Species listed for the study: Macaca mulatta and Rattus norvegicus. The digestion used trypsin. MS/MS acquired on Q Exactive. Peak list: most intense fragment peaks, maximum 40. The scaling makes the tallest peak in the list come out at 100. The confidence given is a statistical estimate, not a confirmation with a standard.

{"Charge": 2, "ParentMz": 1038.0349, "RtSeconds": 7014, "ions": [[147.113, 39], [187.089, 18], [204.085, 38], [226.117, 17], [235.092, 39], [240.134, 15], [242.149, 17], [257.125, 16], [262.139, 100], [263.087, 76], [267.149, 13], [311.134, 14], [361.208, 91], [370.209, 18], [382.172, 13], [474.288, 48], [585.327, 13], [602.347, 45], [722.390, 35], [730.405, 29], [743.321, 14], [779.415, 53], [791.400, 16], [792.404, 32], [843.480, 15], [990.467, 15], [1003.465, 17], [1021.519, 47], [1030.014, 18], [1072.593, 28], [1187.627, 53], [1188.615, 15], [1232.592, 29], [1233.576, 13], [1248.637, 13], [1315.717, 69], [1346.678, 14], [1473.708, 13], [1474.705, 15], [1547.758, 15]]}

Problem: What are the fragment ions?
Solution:
147.113 → y1
235.092 → a2
242.149 → QL internal
257.125 → QQ internal
262.139 → y2
263.087 → b2
361.208 → y3
370.209 → QLQ internal
474.288 → y4
585.327 → y5-NH3
602.347 → y5
730.405 → y6
743.321 → b7-NH3
843.480 → y7
1003.465 → b9
1072.593 → y9
1187.627 → y10
1315.717 → y11
1473.708 → b13
1474.705 → b13 iso1

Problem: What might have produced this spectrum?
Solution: MMVGNNLKDTQLQQIVDK [99%]

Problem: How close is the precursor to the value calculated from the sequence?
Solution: Using the theoretical m/z of 1038.0348, one obtains an error of +0.1 ppm.

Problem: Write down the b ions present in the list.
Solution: b2, b9 and b13.

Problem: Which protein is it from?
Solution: Calcineurin subunit B type 1 (Ppp3r1, P63100, Rattus norvegicus), residues 118 to 135; number of other genes with the same peptide: 1.

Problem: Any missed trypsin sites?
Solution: No cut occurred after K8, so the count is 1.